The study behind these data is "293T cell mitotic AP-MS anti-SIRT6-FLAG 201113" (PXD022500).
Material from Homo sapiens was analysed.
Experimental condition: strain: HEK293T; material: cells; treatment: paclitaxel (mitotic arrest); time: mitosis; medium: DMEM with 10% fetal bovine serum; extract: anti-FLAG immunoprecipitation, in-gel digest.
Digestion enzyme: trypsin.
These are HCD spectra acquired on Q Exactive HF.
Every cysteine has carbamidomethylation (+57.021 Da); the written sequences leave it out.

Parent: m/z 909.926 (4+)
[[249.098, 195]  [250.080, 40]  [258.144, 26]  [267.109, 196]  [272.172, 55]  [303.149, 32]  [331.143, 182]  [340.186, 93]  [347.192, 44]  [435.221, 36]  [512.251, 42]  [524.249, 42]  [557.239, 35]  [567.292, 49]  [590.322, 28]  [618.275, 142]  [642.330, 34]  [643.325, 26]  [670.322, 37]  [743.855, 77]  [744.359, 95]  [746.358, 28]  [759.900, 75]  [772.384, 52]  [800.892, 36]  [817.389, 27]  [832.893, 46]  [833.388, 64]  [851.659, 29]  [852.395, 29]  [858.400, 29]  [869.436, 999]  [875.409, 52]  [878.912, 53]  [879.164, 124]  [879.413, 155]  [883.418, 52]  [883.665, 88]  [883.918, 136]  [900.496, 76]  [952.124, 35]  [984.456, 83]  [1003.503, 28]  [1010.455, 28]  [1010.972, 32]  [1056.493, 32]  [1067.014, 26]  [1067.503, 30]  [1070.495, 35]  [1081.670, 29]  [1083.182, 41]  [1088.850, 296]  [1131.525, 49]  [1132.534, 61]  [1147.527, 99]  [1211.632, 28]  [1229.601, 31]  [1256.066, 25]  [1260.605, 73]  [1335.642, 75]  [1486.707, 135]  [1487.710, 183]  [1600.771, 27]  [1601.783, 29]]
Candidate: not identified
Precursor neutral mass: 3635.675 Da